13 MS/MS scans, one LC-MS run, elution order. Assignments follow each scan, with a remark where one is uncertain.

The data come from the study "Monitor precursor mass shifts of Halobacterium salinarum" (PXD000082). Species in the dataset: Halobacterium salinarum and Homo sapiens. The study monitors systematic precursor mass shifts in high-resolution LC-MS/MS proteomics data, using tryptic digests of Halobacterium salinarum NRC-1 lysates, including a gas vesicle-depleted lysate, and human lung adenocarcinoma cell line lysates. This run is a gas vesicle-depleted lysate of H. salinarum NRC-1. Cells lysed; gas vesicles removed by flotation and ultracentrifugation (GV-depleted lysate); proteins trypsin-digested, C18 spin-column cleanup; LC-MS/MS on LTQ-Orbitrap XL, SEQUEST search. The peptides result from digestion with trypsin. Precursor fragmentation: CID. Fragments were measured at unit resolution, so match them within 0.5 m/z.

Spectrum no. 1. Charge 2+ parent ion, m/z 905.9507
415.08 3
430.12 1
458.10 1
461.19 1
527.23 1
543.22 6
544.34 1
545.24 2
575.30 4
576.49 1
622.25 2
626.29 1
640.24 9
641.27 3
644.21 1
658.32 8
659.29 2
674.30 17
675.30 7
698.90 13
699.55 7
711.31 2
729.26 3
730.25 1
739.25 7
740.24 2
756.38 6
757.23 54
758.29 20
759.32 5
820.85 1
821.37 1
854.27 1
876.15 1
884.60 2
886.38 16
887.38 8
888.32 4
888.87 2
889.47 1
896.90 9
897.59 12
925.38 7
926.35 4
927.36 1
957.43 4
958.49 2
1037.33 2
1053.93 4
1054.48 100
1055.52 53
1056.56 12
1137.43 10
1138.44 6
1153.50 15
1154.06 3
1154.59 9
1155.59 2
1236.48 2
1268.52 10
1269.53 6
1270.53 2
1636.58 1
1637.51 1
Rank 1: IGEDKDVPAPDVNTGQR (99%)
Modifications: none
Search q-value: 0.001
Organism: Halobacterium salinarum
Assignments:
415.08 3 b4+
430.12 1 ?
458.10 1 ?
461.19 1 y4+
527.23 1 ?
543.22 6 b5+
544.34 1 b5+ M+1
545.24 2 ?
575.30 4 y5+
576.49 1 y5+ M+1
622.25 2 ?
626.29 1 ?
640.24 9 b6-H2O+
641.27 3 ?
644.21 1 ?
658.32 8 b6+
659.29 2 b6+ M+1
674.30 17 y6+
675.30 7 y6+ M+1
698.90 13 y13++
699.55 7 ?
711.31 2 ?
729.26 3 a7+
730.25 1 ?
739.25 7 b7-H2O+
740.24 2 ?
756.38 6 y14++
757.23 54 b7+
758.29 20 b7+ M+1
759.32 5 ?
820.85 1 ?
821.37 1 ?
854.27 1 ?
876.15 1 ?
884.60 2 ?
886.38 16 y8+
887.38 8 y8+ M+1
888.32 4 ?
888.87 2 ?
889.47 1 ?
896.90 9 precursor-H2O++
897.59 12 ?
925.38 7 b9+
926.35 4 b9+ M+1
927.36 1 ?
957.43 4 y9+
958.49 2 y9+ M+1
1037.33 2 ?
1053.93 4 ?
1054.48 100 y10+
1055.52 53 y10+ M+1
1056.56 12 ?
1137.43 10 b11+
1138.44 6 b11+ M+1
1153.50 15 y11+
1154.06 3 ?
1154.59 9 ?
1155.59 2 ?
1236.48 2 ?
1268.52 10 y12+
1269.53 6 y12+ M+1
1270.53 2 ?
1636.58 1 ?
1637.51 1 ?

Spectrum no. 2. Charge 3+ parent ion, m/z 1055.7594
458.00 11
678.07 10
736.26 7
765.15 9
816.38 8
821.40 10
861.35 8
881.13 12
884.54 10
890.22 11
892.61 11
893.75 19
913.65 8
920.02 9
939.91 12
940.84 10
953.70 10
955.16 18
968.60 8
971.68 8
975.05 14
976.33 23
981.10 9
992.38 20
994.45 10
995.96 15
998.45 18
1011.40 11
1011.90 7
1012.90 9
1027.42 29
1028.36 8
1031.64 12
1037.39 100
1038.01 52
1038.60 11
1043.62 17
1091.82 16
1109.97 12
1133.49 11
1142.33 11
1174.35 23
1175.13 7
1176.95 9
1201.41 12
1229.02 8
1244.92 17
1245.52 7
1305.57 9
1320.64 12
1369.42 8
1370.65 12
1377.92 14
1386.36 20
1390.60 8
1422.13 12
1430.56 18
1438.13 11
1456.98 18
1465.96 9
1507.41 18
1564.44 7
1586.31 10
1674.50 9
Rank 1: SESAPDASADATADTTSDTTTDATSSADDTATN via the M+1 peak (60%); else something else (40%)
Assignments:
458.00 11 ?
678.07 10 ?
736.26 7 ?
765.15 9 ?
816.38 8 b9+
821.40 10 ?
861.35 8 ?
881.13 12 y9+
884.54 10 ?
890.22 11 ?
892.61 11 ?
893.75 19 ?
913.65 8 ?
920.02 9 ?
939.91 12 ?
940.84 10 ?
953.70 10 ?
955.16 18 ?
968.60 8 ?
971.68 8 ?
975.05 14 ?
976.33 23 ?
981.10 9 ?
992.38 20 ?
994.45 10 ?
995.96 15 ?
998.45 18 ?
1011.40 11 ?
1011.90 7 ?
1012.90 9 ?
1027.42 29 ?
1028.36 8 ?
1031.64 12 ?
1037.39 100 ?
1038.01 52 ?
1038.60 11 ?
1043.62 17 ?
1091.82 16 b23++
1109.97 12 ?
1133.49 11 b24-H2O++
1142.33 11 b24++
1174.35 23 b13+
1175.13 7 ?
1176.95 9 b25-H2O++
1201.41 12 ?
1229.02 8 ?
1244.92 17 ?
1245.52 7 ?
1305.57 9 ?
1320.64 12 ?
1369.42 8 ?
1370.65 12 y14+
1377.92 14 ?
1386.36 20 ?
1390.60 8 b15+
1422.13 12 ?
1430.56 18 b30++
1438.13 11 ?
1456.98 18 b31-H2O++
1465.96 9 b31++
1507.41 18 ?
1564.44 7 ?
1586.31 10 ?
1674.50 9 ?

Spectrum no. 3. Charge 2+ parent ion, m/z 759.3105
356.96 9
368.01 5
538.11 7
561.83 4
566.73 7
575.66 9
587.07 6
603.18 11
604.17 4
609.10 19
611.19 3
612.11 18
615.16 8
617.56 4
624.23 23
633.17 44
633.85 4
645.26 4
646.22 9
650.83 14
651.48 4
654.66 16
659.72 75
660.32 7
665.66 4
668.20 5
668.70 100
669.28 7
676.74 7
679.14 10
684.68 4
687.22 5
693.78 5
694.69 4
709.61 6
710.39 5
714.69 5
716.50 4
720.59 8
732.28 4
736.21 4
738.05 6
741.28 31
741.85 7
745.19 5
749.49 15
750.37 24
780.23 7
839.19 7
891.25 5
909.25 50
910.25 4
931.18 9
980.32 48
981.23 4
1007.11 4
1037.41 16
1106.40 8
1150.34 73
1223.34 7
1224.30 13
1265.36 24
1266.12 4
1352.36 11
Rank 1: none found

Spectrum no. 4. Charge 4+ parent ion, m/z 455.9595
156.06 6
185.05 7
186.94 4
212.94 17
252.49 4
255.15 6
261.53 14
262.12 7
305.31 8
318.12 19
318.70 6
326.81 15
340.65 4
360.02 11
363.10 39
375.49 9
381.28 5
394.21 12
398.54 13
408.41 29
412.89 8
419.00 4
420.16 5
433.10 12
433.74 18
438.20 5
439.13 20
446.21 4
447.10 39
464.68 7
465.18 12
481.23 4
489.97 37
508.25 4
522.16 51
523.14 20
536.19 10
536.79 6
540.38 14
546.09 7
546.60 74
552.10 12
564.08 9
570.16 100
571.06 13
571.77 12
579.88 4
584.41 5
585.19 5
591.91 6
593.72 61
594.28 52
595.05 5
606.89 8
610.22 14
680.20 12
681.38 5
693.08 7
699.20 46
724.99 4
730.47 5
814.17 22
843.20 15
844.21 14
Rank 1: LADHGDAYLDDLGATHH (99%)
Modifications: none
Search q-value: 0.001
Organism: Halobacterium salinarum
Assignments:
156.06 6 y1+
185.05 7 b2+
186.94 4 ?
212.94 17 ?
252.49 4 ?
255.15 6 ?
261.53 14 ?
262.12 7 ?
305.31 8 b6++
318.12 19 y6++
318.70 6 ?
326.81 15 ?
340.65 4 b7++
360.02 11 ?
363.10 39 ?
375.49 9 ?
381.28 5 ?
394.21 12 y3+
398.54 13 ?
408.41 29 ?
412.89 8 ?
419.00 4 ?
420.16 5 ?
433.10 12 y8++
433.74 18 ?
438.20 5 ?
439.13 20 ?
446.21 4 ?
447.10 39 ?
464.68 7 ?
465.18 12 y4+
481.23 4 ?
489.97 37 y9++
508.25 4 ?
522.16 51 y5+
523.14 20 y5+ M+1
536.19 10 b10++
536.79 6 ?
540.38 14 ?
546.09 7 ?
546.60 74 y15+++
552.10 12 ?
564.08 9 ?
570.16 100 y16+++
571.06 13 ?
571.77 12 ?
579.88 4 ?
584.41 5 ?
585.19 5 ?
591.91 6 ?
593.72 61 b11++
594.28 52 ?
595.05 5 ?
606.89 8 y11++
610.22 14 ?
680.20 12 b7+
681.38 5 b7+ M+1
693.08 7 y13++
699.20 46 ?
724.99 4 ?
730.47 5 ?
814.17 22 ?
843.20 15 b8+
844.21 14 ?

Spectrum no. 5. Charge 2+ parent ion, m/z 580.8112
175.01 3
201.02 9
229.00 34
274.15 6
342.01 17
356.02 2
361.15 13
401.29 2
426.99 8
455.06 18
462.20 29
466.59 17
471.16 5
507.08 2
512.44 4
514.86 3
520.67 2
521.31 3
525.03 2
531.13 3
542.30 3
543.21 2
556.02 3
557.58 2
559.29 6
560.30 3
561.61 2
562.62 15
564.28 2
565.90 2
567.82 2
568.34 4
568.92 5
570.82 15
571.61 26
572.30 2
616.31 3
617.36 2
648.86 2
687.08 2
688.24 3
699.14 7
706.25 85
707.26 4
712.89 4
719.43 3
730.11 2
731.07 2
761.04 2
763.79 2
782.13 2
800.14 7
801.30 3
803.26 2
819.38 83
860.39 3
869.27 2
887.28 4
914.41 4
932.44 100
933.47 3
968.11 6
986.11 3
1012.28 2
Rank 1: VEILEDTSVR (99%)
Modifications: none
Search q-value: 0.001
Assignments:
175.01 3 y1+
201.02 9 a2+
229.00 34 b2+
274.15 6 y2+
342.01 17 b3+
356.02 2 ?
361.15 13 y3+
401.29 2 ?
426.99 8 ?
455.06 18 b4+
462.20 29 y4+
466.59 17 y8++
471.16 5 ?
507.08 2 ?
512.44 4 ?
514.86 3 ?
520.67 2 ?
521.31 3 ?
525.03 2 ?
531.13 3 ?
542.30 3 ?
543.21 2 ?
556.02 3 ?
557.58 2 ?
559.29 6 y5-H2O+
560.30 3 ?
561.61 2 ?
562.62 15 ?
564.28 2 ?
565.90 2 ?
567.82 2 ?
568.34 4 ?
568.92 5 ?
570.82 15 ?
571.61 26 precursor-H2O++
572.30 2 ?
616.31 3 ?
617.36 2 ?
648.86 2 ?
687.08 2 ?
688.24 3 y6-H2O+
699.14 7 b6+
706.25 85 y6+
707.26 4 y6+ M+1
712.89 4 ?
719.43 3 ?
730.11 2 ?
731.07 2 ?
761.04 2 ?
763.79 2 ?
782.13 2 ?
800.14 7 ?
801.30 3 ?
803.26 2 ?
819.38 83 y7+
860.39 3 ?
869.27 2 b8-H2O+
887.28 4 b8+
914.41 4 y8-H2O+
932.44 100 y8+
933.47 3 y8+ M+1
968.11 6 ?
986.11 3 ?
1012.28 2 ?

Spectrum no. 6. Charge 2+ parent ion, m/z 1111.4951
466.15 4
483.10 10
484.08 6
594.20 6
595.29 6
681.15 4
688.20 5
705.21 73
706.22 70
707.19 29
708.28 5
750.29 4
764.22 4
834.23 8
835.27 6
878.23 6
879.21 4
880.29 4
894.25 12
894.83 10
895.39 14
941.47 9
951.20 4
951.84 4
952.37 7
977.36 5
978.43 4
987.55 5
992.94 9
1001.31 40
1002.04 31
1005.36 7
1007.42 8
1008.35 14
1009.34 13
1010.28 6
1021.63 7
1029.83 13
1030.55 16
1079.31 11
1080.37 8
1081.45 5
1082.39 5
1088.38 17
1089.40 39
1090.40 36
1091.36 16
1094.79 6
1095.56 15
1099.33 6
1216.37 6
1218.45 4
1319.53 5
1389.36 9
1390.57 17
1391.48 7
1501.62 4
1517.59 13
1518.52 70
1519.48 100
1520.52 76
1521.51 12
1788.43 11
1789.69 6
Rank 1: TIEMHHEEVPNAEPGDNVGF (85%); else something else (15%)
Modifications: none
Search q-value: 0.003
Organism: Halobacterium salinarum
Assignments:
466.15 4 ?
483.10 10 ?
484.08 6 ?
594.20 6 b5-H2O+
595.29 6 b5-NH3+
681.15 4 ?
688.20 5 y7-NH3+
705.21 73 y7+
706.22 70 ?
707.19 29 ?
708.28 5 ?
750.29 4 ?
764.22 4 ?
834.23 8 y8+
835.27 6 ?
878.23 6 b7+
879.21 4 ?
880.29 4 ?
894.25 12 b16++
894.83 10 ?
895.39 14 ?
941.47 9 ?
951.20 4 ?
951.84 4 ?
952.37 7 ?
977.36 5 ?
978.43 4 ?
987.55 5 ?
992.94 9 ?
1001.31 40 ?
1002.04 31 ?
1005.36 7 ?
1007.42 8 b8+
1008.35 14 ?
1009.34 13 ?
1010.28 6 ?
1021.63 7 ?
1029.83 13 ?
1030.55 16 ?
1079.31 11 ?
1080.37 8 ?
1081.45 5 ?
1082.39 5 ?
1088.38 17 b9-H2O+
1089.40 39 ?
1090.40 36 ?
1091.36 16 ?
1094.79 6 ?
1095.56 15 ?
1099.33 6 y11-NH3+
1216.37 6 ?
1218.45 4 ?
1319.53 5 ?
1389.36 9 ?
1390.57 17 ?
1391.48 7 ?
1501.62 4 ?
1517.59 13 b13+
1518.52 70 ?
1519.48 100 ?
1520.52 76 ?
1521.51 12 ?
1788.43 11 ?
1789.69 6 ?

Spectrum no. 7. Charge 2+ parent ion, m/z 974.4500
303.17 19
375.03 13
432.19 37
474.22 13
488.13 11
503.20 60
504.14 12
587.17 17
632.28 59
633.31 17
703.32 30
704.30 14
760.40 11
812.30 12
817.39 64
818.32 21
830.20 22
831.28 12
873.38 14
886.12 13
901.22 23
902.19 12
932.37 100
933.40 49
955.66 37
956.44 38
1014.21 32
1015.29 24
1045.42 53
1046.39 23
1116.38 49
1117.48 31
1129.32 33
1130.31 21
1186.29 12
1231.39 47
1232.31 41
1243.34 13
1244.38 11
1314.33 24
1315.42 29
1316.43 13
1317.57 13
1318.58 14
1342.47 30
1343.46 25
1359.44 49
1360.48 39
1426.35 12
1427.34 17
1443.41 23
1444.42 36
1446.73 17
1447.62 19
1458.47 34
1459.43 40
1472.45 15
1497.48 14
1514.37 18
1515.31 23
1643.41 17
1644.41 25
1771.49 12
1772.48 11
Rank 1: MQDIVQDALDNAEAEQR via the M+2 peak (90%)
Modifications: none
Organism: Halobacterium salinarum
Assignments:
303.17 19 y2+
375.03 13 b3+
432.19 37 y3+
474.22 13 ?
488.13 11 b4+
503.20 60 y4+
504.14 12 y4+ M+1
587.17 17 b5+
632.28 59 y5+
633.31 17 y5+ M+1
703.32 30 y6+
704.30 14 y6+ M+1
760.40 11 ?
812.30 12 b7-H2O+
817.39 64 y7+
818.32 21 y7+ M+1
830.20 22 b7+
831.28 12 b7+ M+1
873.38 14 a8+
886.12 13 ?
901.22 23 b8+
902.19 12 b8+ M+1
932.37 100 y8+
933.40 49 y8+ M+1
955.66 37 ?
956.44 38 ?
1014.21 32 b9+
1015.29 24 b9+ M+1
1045.42 53 y9+
1046.39 23 y9+ M+1
1116.38 49 y10+
1117.48 31 y10+ M+1
1129.32 33 b10+
1130.31 21 b10+ M+1
1186.29 12 ?
1231.39 47 y11+
1232.31 41 y11+ M+1
1243.34 13 b11+
1244.38 11 b11+ M+1
1314.33 24 b12+
1315.42 29 ?
1316.43 13 ?
1317.57 13 ?
1318.58 14 ?
1342.47 30 ?
1343.46 25 ?
1359.44 49 y12+
1360.48 39 y12+ M+1
1426.35 12 ?
1427.34 17 ?
1443.41 23 b13+
1444.42 36 ?
1446.73 17 ?
1447.62 19 ?
1458.47 34 y13+
1459.43 40 ?
1472.45 15 ?
1497.48 14 b14-NH3+
1514.37 18 b14+
1515.31 23 ?
1643.41 17 b15+
1644.41 25 ?
1771.49 12 b16+
1772.48 11 b16+ M+1

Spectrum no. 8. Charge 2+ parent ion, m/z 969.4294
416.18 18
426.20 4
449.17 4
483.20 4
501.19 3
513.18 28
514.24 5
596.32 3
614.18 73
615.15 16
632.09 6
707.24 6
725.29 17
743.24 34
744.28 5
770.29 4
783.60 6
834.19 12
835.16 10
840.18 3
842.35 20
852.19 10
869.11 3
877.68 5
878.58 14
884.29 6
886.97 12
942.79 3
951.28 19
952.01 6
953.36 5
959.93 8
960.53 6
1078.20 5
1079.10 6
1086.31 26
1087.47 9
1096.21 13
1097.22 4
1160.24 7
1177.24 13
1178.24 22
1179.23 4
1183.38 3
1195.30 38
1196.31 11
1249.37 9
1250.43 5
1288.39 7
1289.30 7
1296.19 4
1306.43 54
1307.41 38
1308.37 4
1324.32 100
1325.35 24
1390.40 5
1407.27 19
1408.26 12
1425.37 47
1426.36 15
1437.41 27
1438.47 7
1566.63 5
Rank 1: GLNSEMGYDEVETPHLF (99%)
Modifications: none
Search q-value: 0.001
Organism: Halobacterium salinarum
Assignments:
416.18 18 y3+
426.20 4 ?
449.17 4 ?
483.20 4 b5-H2O+
501.19 3 b5+
513.18 28 y4+
514.24 5 y4+ M+1
596.32 3 ?
614.18 73 y5+
615.15 16 ?
632.09 6 b6+
707.24 6 ?
725.29 17 y6-H2O+
743.24 34 y6+
744.28 5 y6+ M+1
770.29 4 ?
783.60 6 y13++
834.19 12 b8-H2O+
835.16 10 ?
840.18 3 ?
842.35 20 y7+
852.19 10 b8+
869.11 3 ?
877.68 5 ?
878.58 14 ?
884.29 6 y15++
886.97 12 b16++
942.79 3 ?
951.28 19 ?
952.01 6 ?
953.36 5 y8-H2O+
959.93 8 ?
960.53 6 ?
1078.20 5 b10-H2O+
1079.10 6 ?
1086.31 26 y9+
1087.47 9 y9+ M+1
1096.21 13 b10+
1097.22 4 b10+ M+1
1160.24 7 ?
1177.24 13 b11-H2O+
1178.24 22 b11-NH3+
1179.23 4 b11-NH3+ M+1
1183.38 3 ?
1195.30 38 b11+
1196.31 11 b11+ M+1
1249.37 9 y10+
1250.43 5 y10+ M+1
1288.39 7 y11-H2O+
1289.30 7 y11-H2O+ M+1
1296.19 4 ?
1306.43 54 y11+
1307.41 38 y11+ M+1
1308.37 4 ?
1324.32 100 b12+
1325.35 24 b12+ M+1
1390.40 5 ?
1407.27 19 ?
1408.26 12 ?
1425.37 47 b13+
1426.36 15 b13+ M+1
1437.41 27 y12+
1438.47 7 y12+ M+1
1566.63 5 y13+

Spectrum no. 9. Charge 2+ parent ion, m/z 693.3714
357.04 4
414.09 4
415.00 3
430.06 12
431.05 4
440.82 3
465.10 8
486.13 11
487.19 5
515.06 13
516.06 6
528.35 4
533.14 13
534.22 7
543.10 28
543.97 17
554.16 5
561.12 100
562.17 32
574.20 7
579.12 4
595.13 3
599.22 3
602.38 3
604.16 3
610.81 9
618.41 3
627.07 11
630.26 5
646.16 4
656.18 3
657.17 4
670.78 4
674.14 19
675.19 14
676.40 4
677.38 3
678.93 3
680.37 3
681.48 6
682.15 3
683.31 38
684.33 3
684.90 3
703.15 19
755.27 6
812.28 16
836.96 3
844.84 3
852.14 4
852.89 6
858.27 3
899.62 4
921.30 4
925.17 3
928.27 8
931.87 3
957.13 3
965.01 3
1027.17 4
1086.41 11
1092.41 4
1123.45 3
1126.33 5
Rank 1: AYPEIEPGAVVQL (35%); else something else (65%)
Assignments:
357.04 4 ?
414.09 4 ?
415.00 3 ?
430.06 12 ?
431.05 4 ?
440.82 3 ?
465.10 8 ?
486.13 11 ?
487.19 5 ?
515.06 13 ?
516.06 6 ?
528.35 4 ?
533.14 13 ?
534.22 7 ?
543.10 28 ?
543.97 17 ?
554.16 5 ?
561.12 100 ?
562.17 32 ?
574.20 7 b5+
579.12 4 ?
595.13 3 ?
599.22 3 ?
602.38 3 ?
604.16 3 ?
610.81 9 ?
618.41 3 ?
627.07 11 ?
630.26 5 ?
646.16 4 ?
656.18 3 ?
657.17 4 ?
670.78 4 ?
674.14 19 ?
675.19 14 ?
676.40 4 ?
677.38 3 ?
678.93 3 ?
680.37 3 ?
681.48 6 ?
682.15 3 ?
683.31 38 y7+
684.33 3 ?
684.90 3 ?
703.15 19 b6+
755.27 6 ?
812.28 16 y8+
836.96 3 ?
844.84 3 ?
852.14 4 ?
852.89 6 ?
858.27 3 ?
899.62 4 ?
921.30 4 ?
925.17 3 ?
928.27 8 b9+
931.87 3 ?
957.13 3 ?
965.01 3 ?
1027.17 4 ?
1086.41 11 ?
1092.41 4 ?
1123.45 3 ?
1126.33 5 ?

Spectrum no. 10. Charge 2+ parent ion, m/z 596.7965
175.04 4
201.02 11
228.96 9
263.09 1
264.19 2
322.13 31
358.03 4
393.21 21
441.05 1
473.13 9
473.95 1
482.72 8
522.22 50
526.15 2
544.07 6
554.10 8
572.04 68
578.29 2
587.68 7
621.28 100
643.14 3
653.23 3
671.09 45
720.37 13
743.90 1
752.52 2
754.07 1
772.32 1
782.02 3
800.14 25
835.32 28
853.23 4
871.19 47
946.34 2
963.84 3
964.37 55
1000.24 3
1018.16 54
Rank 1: DIEDVVEAFR (99%)
Modifications: none
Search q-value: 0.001
Organism: Halobacterium salinarum
Assignments:
175.04 4 y1+
201.02 11 a2+
228.96 9 b2+
263.09 1 ?
264.19 2 ?
322.13 31 y2+
358.03 4 b3+
393.21 21 y3+
441.05 1 ?
473.13 9 b4+
473.95 1 b4+ M+1
482.72 8 y8++
522.22 50 y4+
526.15 2 ?
544.07 6 a5+
554.10 8 b5-H2O+
572.04 68 b5+
578.29 2 ?
587.68 7 precursor-H2O++
621.28 100 y5+
643.14 3 a6+
653.23 3 b6-H2O+
671.09 45 b6+
720.37 13 y6+
743.90 1 ?
752.52 2 ?
754.07 1 ?
772.32 1 ?
782.02 3 ?
800.14 25 b7+
835.32 28 y7+
853.23 4 b8-H2O+
871.19 47 b8+
946.34 2 y8-H2O+
963.84 3 ?
964.37 55 y8+
1000.24 3 b9-H2O+
1018.16 54 b9+

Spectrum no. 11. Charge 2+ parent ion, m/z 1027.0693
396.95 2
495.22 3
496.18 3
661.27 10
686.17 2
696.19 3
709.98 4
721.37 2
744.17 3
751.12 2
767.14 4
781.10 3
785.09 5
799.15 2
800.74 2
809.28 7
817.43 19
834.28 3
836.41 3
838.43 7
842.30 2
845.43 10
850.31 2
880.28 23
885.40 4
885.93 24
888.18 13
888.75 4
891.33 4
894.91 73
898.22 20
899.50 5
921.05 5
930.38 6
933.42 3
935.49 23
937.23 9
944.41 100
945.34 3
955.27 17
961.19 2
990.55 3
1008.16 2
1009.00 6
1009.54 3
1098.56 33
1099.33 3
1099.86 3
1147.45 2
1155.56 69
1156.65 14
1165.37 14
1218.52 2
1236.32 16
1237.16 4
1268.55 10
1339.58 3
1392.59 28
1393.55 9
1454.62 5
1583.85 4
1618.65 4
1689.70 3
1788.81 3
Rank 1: IVASVEDAIGPIARPEAVVF (99%)
Modifications: none
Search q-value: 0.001
Organism: Halobacterium salinarum
Assignments:
396.95 2 ?
495.22 3 ?
496.18 3 ?
661.27 10 y6+
686.17 2 a7+
696.19 3 b7-H2O+
709.98 4 ?
721.37 2 ?
744.17 3 ?
751.12 2 ?
767.14 4 b8-H2O+
781.10 3 ?
785.09 5 b8+
799.15 2 y7-H2O+
800.74 2 ?
809.28 7 ?
817.43 19 y7+
834.28 3 ?
836.41 3 ?
838.43 7 ?
842.30 2 ?
845.43 10 b17++
850.31 2 ?
880.28 23 b9-H2O+
885.40 4 y17++
885.93 24 ?
888.18 13 y8+
888.75 4 ?
891.33 4 ?
894.91 73 b18++
898.22 20 b9+
899.50 5 ?
921.05 5 y18++
930.38 6 ?
933.42 3 ?
935.49 23 b19-H2O++
937.23 9 b10-H2O+
944.41 100 b19++
945.34 3 ?
955.27 17 b10+
961.19 2 ?
990.55 3 ?
1008.16 2 ?
1009.00 6 ?
1009.54 3 ?
1098.56 33 y10+
1099.33 3 ?
1099.86 3 ?
1147.45 2 b12-H2O+
1155.56 69 y11+
1156.65 14 y11+ M+1
1165.37 14 b12+
1218.52 2 b13-H2O+
1236.32 16 b13+
1237.16 4 b13+ M+1
1268.55 10 y12+
1339.58 3 y13+
1392.59 28 b14+
1393.55 9 b14+ M+1
1454.62 5 y14+
1583.85 4 ?
1618.65 4 b16+
1689.70 3 b17+
1788.81 3 b18+

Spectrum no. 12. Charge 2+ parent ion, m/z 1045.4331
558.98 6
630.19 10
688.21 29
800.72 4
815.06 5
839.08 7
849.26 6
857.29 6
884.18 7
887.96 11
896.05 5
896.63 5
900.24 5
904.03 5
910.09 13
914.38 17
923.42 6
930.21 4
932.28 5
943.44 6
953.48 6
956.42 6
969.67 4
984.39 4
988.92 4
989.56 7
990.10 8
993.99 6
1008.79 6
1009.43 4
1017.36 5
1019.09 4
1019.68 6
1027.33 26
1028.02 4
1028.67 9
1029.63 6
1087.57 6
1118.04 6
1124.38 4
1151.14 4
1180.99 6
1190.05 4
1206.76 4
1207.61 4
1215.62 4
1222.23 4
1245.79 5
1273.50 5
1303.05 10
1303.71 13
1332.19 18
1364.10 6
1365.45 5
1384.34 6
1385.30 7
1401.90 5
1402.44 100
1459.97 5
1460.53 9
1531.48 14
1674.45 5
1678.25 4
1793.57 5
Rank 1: NVSDDVQGDEMLVEFDDY (99%)
Modifications: none
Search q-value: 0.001
Organism: Halobacterium salinarum
Assignments:
558.98 6 y4+
630.19 10 b6+
688.21 29 y5+
800.72 4 ?
815.06 5 b8+
839.08 7 ?
849.26 6 ?
857.29 6 ?
884.18 7 ?
887.96 11 ?
896.05 5 ?
896.63 5 ?
900.24 5 y7+
904.03 5 ?
910.09 13 ?
914.38 17 ?
923.42 6 ?
930.21 4 b9+
932.28 5 ?
943.44 6 ?
953.48 6 ?
956.42 6 ?
969.67 4 ?
984.39 4 ?
988.92 4 ?
989.56 7 ?
990.10 8 ?
993.99 6 ?
1008.79 6 ?
1009.43 4 ?
1017.36 5 ?
1019.09 4 ?
1019.68 6 ?
1027.33 26 ?
1028.02 4 ?
1028.67 9 ?
1029.63 6 ?
1087.57 6 ?
1118.04 6 ?
1124.38 4 ?
1151.14 4 ?
1180.99 6 ?
1190.05 4 ?
1206.76 4 ?
1207.61 4 ?
1215.62 4 ?
1222.23 4 ?
1245.79 5 ?
1273.50 5 ?
1303.05 10 ?
1303.71 13 ?
1332.19 18 y11+
1364.10 6 ?
1365.45 5 ?
1384.34 6 b13-H2O+
1385.30 7 b13-NH3+
1401.90 5 ?
1402.44 100 b13+
1459.97 5 ?
1460.53 9 y12+
1531.48 14 b14+
1674.45 5 y14+
1678.25 4 ?
1793.57 5 b16+

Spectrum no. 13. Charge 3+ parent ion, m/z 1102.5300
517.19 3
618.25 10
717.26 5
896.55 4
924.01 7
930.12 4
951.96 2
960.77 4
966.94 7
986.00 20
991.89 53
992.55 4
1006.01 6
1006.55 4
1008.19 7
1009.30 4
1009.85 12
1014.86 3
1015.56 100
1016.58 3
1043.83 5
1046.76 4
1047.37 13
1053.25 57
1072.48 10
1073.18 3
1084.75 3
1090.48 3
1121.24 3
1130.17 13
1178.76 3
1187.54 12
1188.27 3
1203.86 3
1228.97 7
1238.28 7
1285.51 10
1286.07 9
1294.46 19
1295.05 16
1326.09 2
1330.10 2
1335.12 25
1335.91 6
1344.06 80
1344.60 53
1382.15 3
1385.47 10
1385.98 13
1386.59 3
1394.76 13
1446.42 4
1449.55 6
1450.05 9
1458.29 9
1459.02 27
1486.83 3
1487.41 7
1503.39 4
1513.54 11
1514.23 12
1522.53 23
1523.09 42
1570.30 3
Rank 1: EGLIELEDDAHHIEHYLEDDTLVTQGALE via the M+1 peak (90%)
Modifications: none
Organism: Halobacterium salinarum
Assignments:
517.19 3 y5+
618.25 10 y6+
717.26 5 y7+
896.55 4 ?
924.01 7 ?
930.12 4 ?
951.96 2 ?
960.77 4 ?
966.94 7 ?
986.00 20 ?
991.89 53 b26+++
992.55 4 ?
1006.01 6 ?
1006.55 4 ?
1008.19 7 b17++
1009.30 4 ?
1009.85 12 ?
1014.86 3 ?
1015.56 100 b27+++
1016.58 3 ?
1043.83 5 ?
1046.76 4 ?
1047.37 13 ?
1053.25 57 b28+++
1072.48 10 b18++
1073.18 3 ?
1084.75 3 ?
1090.48 3 ?
1121.24 3 ?
1130.17 13 b19++
1178.76 3 ?
1187.54 12 b20++
1188.27 3 ?
1203.86 3 y21++
1228.97 7 ?
1238.28 7 b21++
1285.51 10 b22-H2O++
1286.07 9 ?
1294.46 19 b22++
1295.05 16 ?
1326.09 2 ?
1330.10 2 ?
1335.12 25 b23-H2O++
1335.91 6 ?
1344.06 80 b23++
1344.60 53 ?
1382.15 3 y24++
1385.47 10 ?
1385.98 13 ?
1386.59 3 ?
1394.76 13 b24++
1446.42 4 ?
1449.55 6 ?
1450.05 9 b25-H2O++ or b25-NH3++
1458.29 9 ?
1459.02 27 b25++
1486.83 3 ?
1487.41 7 b26++
1503.39 4 y26++
1513.54 11 ?
1514.23 12 ?
1522.53 23 ?
1523.09 42 b27++
1570.30 3 ?